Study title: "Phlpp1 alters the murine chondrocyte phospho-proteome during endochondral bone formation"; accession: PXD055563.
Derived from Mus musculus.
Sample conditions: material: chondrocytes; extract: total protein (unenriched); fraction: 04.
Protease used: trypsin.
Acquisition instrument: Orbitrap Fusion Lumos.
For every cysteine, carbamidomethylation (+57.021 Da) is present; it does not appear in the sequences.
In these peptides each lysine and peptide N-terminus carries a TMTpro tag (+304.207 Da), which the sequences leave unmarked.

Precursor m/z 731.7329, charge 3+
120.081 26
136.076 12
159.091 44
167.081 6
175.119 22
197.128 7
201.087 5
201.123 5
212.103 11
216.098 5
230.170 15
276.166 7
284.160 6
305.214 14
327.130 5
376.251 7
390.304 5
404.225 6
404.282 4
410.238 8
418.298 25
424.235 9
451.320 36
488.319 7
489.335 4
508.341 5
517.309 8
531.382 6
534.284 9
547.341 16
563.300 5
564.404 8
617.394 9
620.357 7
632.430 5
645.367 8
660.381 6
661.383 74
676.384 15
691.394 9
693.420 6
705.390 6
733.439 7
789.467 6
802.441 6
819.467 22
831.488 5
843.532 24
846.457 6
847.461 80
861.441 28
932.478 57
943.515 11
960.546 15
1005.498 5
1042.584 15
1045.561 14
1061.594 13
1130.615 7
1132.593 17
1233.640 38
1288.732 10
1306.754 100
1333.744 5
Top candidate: LENWITSLAESQLQTR [confident]
PTMs: only the fixed ones; Molecular formula: C90[13C]7H158N24[15N]2O31; Calculated mass: 2192.1762 Da; Precursor error: +0.3 ppm; Bond coverage: 14 of 15; Protein match: Signal transducer and activator of transcription 3 (Stat3, P42227); Position in protein: 263-278; Protein's organism: Mus musculus; Precursor neutral mass: 2192.177 Da
Peak annotations: 847.46 b4; 661.38 b3; 932.48 y8; 159.09 imm. W; 1233.64 y11; 861.44 y7; 418.30 b1; 175.12 y1; 819.47 a4; 1132.59 y10; 547.34 b2; 960.55 b5; 305.21 whole tag; 1045.56 y9; 1061.59 b6; 943.52 b5-17; 517.31 y4; 645.37 y5; 1130.62 b7-18; 276.17 y2; 404.23 y3; 216.10 int(SQ); 201.09 int(AE); 201.12 int(SL); 390.30 a1
Looks chimeric with: SLDLIESLLR/2 at m/z 731.94, with 488.32 y4; 620.36 b3; 733.44 b4; 843.53 y7